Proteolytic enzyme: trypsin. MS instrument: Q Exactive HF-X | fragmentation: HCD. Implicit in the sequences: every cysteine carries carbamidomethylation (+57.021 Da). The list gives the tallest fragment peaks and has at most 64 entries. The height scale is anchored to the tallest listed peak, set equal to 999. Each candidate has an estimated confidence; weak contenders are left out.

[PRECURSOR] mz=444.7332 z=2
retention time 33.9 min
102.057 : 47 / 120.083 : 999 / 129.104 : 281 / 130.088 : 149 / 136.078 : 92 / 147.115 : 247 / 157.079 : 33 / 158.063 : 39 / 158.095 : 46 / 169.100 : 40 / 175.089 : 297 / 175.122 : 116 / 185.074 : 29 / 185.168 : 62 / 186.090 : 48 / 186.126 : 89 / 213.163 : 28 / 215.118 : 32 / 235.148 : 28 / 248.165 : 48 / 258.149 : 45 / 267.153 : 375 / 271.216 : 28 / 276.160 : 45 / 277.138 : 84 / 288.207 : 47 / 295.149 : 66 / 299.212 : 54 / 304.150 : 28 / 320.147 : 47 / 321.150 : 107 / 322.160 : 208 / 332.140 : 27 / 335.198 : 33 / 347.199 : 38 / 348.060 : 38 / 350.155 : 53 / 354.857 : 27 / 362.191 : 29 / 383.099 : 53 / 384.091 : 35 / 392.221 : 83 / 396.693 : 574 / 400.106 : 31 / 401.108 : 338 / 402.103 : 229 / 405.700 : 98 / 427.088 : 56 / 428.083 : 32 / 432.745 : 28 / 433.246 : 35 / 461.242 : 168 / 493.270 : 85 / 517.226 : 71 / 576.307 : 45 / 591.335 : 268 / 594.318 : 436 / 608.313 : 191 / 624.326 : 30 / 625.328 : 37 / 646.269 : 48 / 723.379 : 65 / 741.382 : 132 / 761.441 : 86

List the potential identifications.
  FFTTGSTK (99%)

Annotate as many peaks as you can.
120.083 -> imm F, 129.104 -> y1-H2O, 130.088 -> y1-NH3, 147.115 -> y1, 248.165 -> y2, 267.153 -> a2, 277.138 -> b2-H2O, 295.149 -> b2, 335.198 -> y3, 362.191 -> y7-H2O^2, 392.221 -> y4, 493.270 -> y5, 576.307 -> y6-H2O, 594.318 -> y6, 723.379 -> y7-H2O

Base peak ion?
The peak at m/z 120.083 belongs to imm F, i.e. the immonium ion of phenylalanine.

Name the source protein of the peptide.
Glutamate racemase (murI, A0A1D2LZX2, Brochothrix thermosphacta), residues 235 to 242 (not unique: other genes encoding it, 1).

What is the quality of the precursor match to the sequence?
The theoretical m/z is 444.7267, which gives an error of +14.6 ppm.

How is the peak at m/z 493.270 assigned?
m/z 493.270 represents y5, namely the last 5 residues (TGSTK), charge 1+.